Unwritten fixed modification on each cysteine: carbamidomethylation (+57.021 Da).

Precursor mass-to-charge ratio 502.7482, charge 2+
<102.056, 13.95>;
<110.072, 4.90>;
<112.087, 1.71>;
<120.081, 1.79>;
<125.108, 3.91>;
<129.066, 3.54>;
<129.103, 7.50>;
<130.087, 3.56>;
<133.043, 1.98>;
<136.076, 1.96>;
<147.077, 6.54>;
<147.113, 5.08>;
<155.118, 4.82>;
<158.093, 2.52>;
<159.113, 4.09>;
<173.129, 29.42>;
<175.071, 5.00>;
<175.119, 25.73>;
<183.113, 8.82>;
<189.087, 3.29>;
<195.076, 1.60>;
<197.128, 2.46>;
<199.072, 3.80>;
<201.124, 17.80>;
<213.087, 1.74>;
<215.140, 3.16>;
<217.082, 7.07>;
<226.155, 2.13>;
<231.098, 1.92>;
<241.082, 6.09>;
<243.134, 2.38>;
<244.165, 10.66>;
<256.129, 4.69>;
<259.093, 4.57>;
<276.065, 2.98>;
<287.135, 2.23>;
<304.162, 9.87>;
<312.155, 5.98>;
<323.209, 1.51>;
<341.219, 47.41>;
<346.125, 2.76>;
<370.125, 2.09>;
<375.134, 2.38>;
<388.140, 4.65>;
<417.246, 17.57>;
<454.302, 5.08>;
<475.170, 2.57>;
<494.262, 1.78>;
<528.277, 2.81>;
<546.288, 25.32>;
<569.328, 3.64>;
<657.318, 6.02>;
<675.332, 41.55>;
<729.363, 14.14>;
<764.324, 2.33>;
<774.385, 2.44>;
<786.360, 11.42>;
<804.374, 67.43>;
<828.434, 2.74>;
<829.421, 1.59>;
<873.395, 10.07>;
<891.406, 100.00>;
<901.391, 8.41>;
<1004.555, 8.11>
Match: LSEEEIER
Confidence: confident, 99%
Mods: none; Monoisotopic mass: 1003.4822 Da; Precursor error: -0.4 ppm; Protein match: Glucose-regulated protein 78, putative (Tb11.02.5450, Q384Q5); Residues: 536-543; Protein's organism: Trypanosoma brucei
Ions assigned: E immonium (102.056) | R-NH3 immonium (112.087) | y1-NH3 (158.093) | a2 (173.129) | y1 (175.119) | b2-H2O (183.113) | int(SE-CO) (189.087) | int(SE-H2O) (199.072) | b2 (201.124) | int(EI-CO) (215.140) | int(SE) (217.082) | int(EE-CO) (231.098) | int(EE-H2O) (241.082) | int(EI) (243.134) | int(EE) (259.093) | y2-NH3 (287.135) | y2 (304.162) | b3-H2O (312.155) | int(SEE) (346.125) | y3 (417.246) | int(SEEE) (475.170) | y4-H2O (528.277) | y4 (546.288) | y5-H2O (657.318) | y5 (675.332) | y6-H2O (786.360) | y6 (804.374) | y7-H2O (873.395) | y7 (891.406)

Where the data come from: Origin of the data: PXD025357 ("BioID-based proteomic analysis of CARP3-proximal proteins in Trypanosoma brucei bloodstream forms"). The sample material stems from Trypanosoma brucei. Enzyme used for proteolysis: trypsin. The instrument in this experiment was Q Exactive. Multiply charged fragments may be listed at their singly charged m/z, since the data were charge-deconvoluted.